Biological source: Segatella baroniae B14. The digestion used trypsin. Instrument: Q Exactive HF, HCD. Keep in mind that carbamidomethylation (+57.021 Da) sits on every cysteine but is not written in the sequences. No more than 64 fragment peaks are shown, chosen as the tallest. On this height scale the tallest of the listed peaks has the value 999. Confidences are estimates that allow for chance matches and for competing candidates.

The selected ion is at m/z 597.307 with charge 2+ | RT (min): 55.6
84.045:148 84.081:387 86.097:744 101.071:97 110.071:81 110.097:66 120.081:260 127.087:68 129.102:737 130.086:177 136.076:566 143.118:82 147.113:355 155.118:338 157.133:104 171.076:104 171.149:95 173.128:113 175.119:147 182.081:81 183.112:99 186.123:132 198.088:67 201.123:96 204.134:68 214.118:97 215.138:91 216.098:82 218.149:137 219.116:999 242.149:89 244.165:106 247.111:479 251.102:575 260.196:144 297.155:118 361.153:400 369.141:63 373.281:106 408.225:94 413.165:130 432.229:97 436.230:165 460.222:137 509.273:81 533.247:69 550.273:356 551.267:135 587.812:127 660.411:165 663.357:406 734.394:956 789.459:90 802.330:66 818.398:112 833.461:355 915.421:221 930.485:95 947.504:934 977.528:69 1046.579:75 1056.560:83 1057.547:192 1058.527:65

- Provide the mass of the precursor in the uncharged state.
  Multiplying (m/z − 1.00728) by 2 gives a neutral mass of 1192.599 Da.

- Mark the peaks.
  175.119 = y1 +R; 436.230 = y4 +GFG; 550.273 = y5 +N; 663.357 = y6 +I; 734.394 = y7 +A; 833.461 = y8 +V; 947.504 = y9 +N; 1046.579 = y10 +V; 247.111 = b2 +M[Oxidation]V; 361.153 = b3 +N; 460.222 = b4 +V; 533.247 = y5-NH3; 930.485 = y9-NH3; 183.112 = b2-CH4SO; 297.155 = b3-CH4SO; 219.116 = a2; 432.229 = a4; 186.123 = internal VN-CO; 214.118 = internal VN; 86.097 = imm. L/I; 120.081 = imm. F

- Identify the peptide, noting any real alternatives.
  M[Oxidation]VNVAINGFGR (firm)

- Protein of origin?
  Glyceraldehyde-3-phosphate dehydrogenase (gap, D8DZJ1), residues 1 to 11.

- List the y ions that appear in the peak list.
  y1, y4, y5, y6, y7, y8, y9 and y10.